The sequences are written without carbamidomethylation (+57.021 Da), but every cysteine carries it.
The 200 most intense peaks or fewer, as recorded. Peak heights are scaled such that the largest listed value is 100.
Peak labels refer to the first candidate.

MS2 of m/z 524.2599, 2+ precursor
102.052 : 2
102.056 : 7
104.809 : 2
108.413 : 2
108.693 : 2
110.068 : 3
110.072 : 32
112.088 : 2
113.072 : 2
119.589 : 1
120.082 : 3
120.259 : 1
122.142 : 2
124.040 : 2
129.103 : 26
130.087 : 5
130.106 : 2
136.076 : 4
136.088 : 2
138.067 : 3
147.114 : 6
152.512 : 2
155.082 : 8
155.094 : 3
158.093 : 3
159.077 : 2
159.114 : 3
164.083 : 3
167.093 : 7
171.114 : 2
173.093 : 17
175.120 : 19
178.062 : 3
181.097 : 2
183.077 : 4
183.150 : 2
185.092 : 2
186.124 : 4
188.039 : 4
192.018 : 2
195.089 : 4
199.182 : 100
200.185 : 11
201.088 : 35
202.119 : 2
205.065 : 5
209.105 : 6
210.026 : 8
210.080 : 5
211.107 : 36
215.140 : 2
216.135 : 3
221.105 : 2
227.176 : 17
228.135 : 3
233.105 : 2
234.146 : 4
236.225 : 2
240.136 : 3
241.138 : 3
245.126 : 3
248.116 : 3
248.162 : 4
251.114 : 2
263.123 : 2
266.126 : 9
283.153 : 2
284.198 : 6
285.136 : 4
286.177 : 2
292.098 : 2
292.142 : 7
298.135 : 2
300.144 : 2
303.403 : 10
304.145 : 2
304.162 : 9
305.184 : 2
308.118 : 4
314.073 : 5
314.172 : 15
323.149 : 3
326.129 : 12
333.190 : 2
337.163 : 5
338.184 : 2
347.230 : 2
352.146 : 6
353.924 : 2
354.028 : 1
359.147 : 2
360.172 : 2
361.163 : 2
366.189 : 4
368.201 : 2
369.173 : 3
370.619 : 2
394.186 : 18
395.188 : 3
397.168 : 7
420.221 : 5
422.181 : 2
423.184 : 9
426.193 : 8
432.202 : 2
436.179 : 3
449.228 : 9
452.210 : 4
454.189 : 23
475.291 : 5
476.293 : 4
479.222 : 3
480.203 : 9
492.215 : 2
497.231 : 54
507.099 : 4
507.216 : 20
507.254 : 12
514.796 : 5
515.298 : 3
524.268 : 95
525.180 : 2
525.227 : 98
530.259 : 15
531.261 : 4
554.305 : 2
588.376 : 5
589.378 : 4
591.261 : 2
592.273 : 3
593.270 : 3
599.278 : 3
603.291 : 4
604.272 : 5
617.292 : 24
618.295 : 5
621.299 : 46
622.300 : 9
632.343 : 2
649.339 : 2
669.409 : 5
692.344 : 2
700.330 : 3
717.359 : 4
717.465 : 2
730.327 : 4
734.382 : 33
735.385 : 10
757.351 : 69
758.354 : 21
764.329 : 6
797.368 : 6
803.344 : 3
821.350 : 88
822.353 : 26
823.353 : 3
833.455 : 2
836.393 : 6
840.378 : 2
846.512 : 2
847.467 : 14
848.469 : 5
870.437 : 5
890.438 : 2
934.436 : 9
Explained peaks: immonium E 102.06, immonium R-NH3 112.09, y1-NH3 158.09, y1 175.12, a2 199.18, a2 M+1 200.19, b2 227.18, b3 284.20, internal GM(ox)S 292.10, y5-H2O++ 300.14, y2 304.16, y4 530.26, y4 M+1 531.26, y5-H2O 599.28, y5 617.29, y5 M+1 618.30, y6-CH4SO 700.33, y7-CH4SO 757.35, y7-CH4SO M+1 758.35, y6 764.33, y7-H2O 803.34, y7 821.35, y7 M+1 822.35, y7 M+2 823.35, y8-CH4SO 870.44, y8 934.44
Putative peptide: LIGM(ox)SPEER
Assignment confidence: highly likely
Could also be: -
Theoretical neutral mass: 1046.5066 Da
Bond coverage: 7 of 8
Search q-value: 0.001
Residues the ladder does not order: P6-E7

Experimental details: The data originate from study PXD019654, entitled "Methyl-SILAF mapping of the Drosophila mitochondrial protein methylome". In terms of species, the sample is from Drosophila melanogaster. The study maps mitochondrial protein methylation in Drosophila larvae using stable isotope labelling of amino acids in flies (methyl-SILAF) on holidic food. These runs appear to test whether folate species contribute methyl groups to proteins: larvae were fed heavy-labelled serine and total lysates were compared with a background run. Protease for the digest: trypsin. Acquired with HCD fragmentation.